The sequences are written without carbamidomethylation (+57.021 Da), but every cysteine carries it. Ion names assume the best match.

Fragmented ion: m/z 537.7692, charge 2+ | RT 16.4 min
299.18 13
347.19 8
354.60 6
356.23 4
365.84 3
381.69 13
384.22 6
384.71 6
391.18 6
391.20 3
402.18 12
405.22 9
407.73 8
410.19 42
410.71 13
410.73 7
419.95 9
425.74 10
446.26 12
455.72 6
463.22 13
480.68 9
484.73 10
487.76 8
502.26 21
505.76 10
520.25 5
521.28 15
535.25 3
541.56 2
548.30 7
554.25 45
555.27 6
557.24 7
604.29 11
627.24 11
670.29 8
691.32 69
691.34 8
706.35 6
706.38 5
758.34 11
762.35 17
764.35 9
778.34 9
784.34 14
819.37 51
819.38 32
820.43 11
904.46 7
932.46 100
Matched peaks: 932.46 (y8), 691.32 (y5), 819.37 (y7), 554.25 (y4), 410.19 (y7^2+), 502.26 (y9^2+), 762.35 (y6), 521.28 (b6), 381.69 (y6^2+), 384.22 (b5), 391.20 (y3)
Best candidate: AALGAHYTDR [near certain]
Modified residues: none | Theoretical neutral mass: 1073.5254 Da | Precursor mass error: -1.5 ppm | Intensity explained: 52% | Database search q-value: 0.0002 | Source protein: site-specific DNA-methyltransferase (adenine-specific) (CCNA_00869, A0A0H3C6H9) | Protein positions: 301-310

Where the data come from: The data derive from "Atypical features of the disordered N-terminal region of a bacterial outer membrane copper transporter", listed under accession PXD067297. This one is from Caulobacter vibrioides NA1000. The sample: strain: NA1000; medium: PYE. Digestion protease: trypsin. Instrument of acquisition: timsTOF Pro.